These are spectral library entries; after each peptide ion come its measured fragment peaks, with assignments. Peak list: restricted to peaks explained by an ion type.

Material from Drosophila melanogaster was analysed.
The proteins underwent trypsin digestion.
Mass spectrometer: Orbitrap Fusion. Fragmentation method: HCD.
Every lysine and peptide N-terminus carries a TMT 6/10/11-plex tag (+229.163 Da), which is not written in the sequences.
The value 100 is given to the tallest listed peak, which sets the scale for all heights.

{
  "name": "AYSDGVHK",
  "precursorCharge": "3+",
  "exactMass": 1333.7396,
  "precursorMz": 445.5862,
  "Mz": [136.076, 185.056, 203.067, 230.171, 237.135, 257.171, 273.213, 294.157, 301.208, 306.706, 335.217, 359.251, 376.277, 436.278, 464.273, 495.326, 513.337, 523.309, 533.295, 551.306, 612.407, 648.323, 666.333, 669.428, 695.361, 705.345, 723.355, 794.429, 822.425],
  "rel_int": [13.1, 1.0, 1.4, 75.0, 1.6, 100.0, 8.6, 1.1, 30.7, 1.6, 3.4, 2.6, 91.2, 5.5, 18.4, 2.4, 39.2, 2.8, 9.2, 11.4, 1.1, 1.8, 41.7, 1.6, 1.3, 1.2, 35.6, 8.9, 3.8],
  "annotation": ["immonium Y", "internal SD-H2O", "internal SD", "cleaved tag", "internal VH", "y2++", "a1", "internal GVH", "b1", "y3++", "y4++", "y1-NH3", "y1", "a2", "b2", "y2-H2O", "y2", "a3", "b3-H2O", "b3", "y3", "b4-H2O", "b4", "y4", "a5", "b5-H2O", "b5", "a6", "b6"]
}
Confidence in the match: 0.99

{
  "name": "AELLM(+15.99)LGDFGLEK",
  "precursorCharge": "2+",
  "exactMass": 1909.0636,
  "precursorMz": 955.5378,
  "Mz": [120.080, 230.170, 273.212, 301.206, 376.275, 402.253, 430.248, 487.307, 505.317, 515.338, 543.332, 618.401, 628.422, 656.416, 675.422, 739.453, 803.450, 822.490, 852.537, 909.559, 916.536, 923.538, 937.517, 994.537, 1024.585, 1088.582, 1107.621, 1171.652, 1172.653, 1190.657, 1228.675, 1303.741, 1341.756, 1416.826, 1470.797, 1471.804, 1545.870],
  "rel_int": [5.6, 82.0, 15.0, 27.3, 55.2, 19.0, 85.5, 2.2, 24.0, 24.5, 72.2, 9.0, 19.4, 62.5, 26.7, 39.4, 13.8, 54.4, 11.7, 6.9, 2.1, 100.0, 9.3, 41.2, 29.0, 3.5, 23.6, 5.2, 6.0, 30.8, 9.2, 15.2, 5.1, 5.4, 3.5, 3.9, 3.9],
  "annotation": ["immonium F", "cleaved tag", "a1", "b1", "y1", "a2", "b2", "y2-H2O", "y2", "a3", "b3", "y3", "a4", "b4", "y4", "b5-CH4SO", "b5", "y5", "b6-CH4SO", "b7-CH4SO", "b6", "prec-CH4SO++", "y6", "y7", "b8-CH4SO", "b8", "y8", "b9-CH4SO", "b9-CH4SO isotope", "y9-CH4SO", "b10-CH4SO", "y10-CH4SO", "b11-CH4SO", "y11-CH4SO", "b12-CH4SO", "b12-CH4SO isotope", "y12-CH4SO"]
}
Confidence in the match: 0.99

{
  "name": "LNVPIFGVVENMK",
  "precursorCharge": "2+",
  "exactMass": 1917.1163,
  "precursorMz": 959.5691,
  "Mz": [120.081, 183.149, 197.128, 201.123, 211.144, 229.118, 230.170, 315.259, 343.254, 376.275, 415.233, 429.302, 457.297, 507.316, 514.302, 528.370, 556.365, 621.358, 653.418, 732.389, 738.508, 750.401, 766.502, 849.471, 913.571, 970.594, 1005.560, 1069.659, 1152.627, 1345.744, 1346.748, 1362.765, 1363.766],
  "rel_int": [11.7, 7.7, 2.6, 3.5, 4.8, 6.9, 100.0, 19.1, 29.2, 47.7, 5.8, 11.2, 96.1, 12.1, 8.2, 52.2, 43.1, 18.2, 3.5, 3.1, 3.0, 13.2, 9.6, 13.8, 4.1, 7.2, 11.1, 4.1, 12.3, 3.4, 3.9, 22.8, 24.2],
  "annotation": ["immonium F", "internal PI-CO", "internal VP", "internal VE-CO", "internal PI", "internal VE", "cleaved tag", "a1", "b1", "y1", "internal PIFG", "a2", "b2", "y2", "internal PIFGV", "a3", "b3", "y3", "b4", "y4-H2O", "a5", "y4", "b5", "y5", "b6", "b7", "y7", "b8", "y8", "y10-NH3", "y10-NH3 isotope", "y10", "y10 isotope"]
}
Confidence in the match: 0.99

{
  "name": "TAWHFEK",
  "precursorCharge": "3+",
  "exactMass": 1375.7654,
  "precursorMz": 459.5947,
  "Mz": [120.081, 159.092, 230.170, 257.139, 285.134, 296.150, 303.223, 324.145, 331.218, 363.200, 374.260, 376.275, 384.244, 395.226, 402.255, 487.308, 505.318, 560.339, 588.334, 634.376, 652.387, 697.398, 725.393, 789.446],
  "rel_int": [21.8, 20.1, 42.6, 7.0, 5.2, 2.5, 7.2, 2.4, 35.2, 10.6, 22.7, 49.4, 7.0, 8.0, 100.0, 11.8, 71.0, 36.3, 52.3, 2.0, 80.7, 7.2, 8.9, 7.1],
  "annotation": ["immonium F", "immonium W", "cleaved tag", "internal HF-CO", "internal HF", "internal WH-CO", "a1", "internal WH", "b1", "b4++", "a2", "y1", "b2-H2O", "y4++", "b2", "y2-H2O", "y2", "a3", "b3", "y3-H2O", "y3", "a4", "b4", "y4"]
}
Confidence in the match: 0.99